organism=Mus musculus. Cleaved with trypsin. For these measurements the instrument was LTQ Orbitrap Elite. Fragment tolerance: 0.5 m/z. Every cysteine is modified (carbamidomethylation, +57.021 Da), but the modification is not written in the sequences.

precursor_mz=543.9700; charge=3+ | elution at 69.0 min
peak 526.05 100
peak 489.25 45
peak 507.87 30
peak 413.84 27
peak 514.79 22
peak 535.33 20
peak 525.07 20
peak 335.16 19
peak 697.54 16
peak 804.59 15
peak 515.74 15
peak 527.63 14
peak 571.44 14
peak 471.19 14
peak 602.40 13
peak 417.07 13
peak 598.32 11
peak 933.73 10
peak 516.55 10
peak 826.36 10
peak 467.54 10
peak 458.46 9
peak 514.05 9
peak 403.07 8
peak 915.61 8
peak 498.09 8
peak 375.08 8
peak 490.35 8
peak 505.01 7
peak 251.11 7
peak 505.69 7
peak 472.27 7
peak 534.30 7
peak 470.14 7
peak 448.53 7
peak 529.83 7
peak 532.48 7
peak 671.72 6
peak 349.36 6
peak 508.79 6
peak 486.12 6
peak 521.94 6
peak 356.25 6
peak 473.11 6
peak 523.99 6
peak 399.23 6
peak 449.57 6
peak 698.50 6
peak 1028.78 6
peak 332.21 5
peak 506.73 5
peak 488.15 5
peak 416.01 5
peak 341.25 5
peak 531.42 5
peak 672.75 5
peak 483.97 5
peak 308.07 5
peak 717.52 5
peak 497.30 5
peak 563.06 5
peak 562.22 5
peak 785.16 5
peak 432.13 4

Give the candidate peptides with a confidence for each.
1) SLRQLVESDINSLR | firm, 99%

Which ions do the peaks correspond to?
403.07 = y7^2, 413.84 = b7^2, 458.46 = y8-H2O^2, 467.54 = y8^2, 489.25 = y4, 490.35 = y4 13C, 507.87 = y9-H2O^2, 514.79 = b9^2, 571.44 = b10^2, 598.32 = b5, 602.40 = y5, 697.54 = b6, 698.50 = b6 13C, 717.52 = y6, 804.59 = y7, 826.36 = b7, 933.73 = y8

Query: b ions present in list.
b5, b6, b7, b9 and b10.

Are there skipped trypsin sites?
The chain stayed uncut after R3, which makes 1.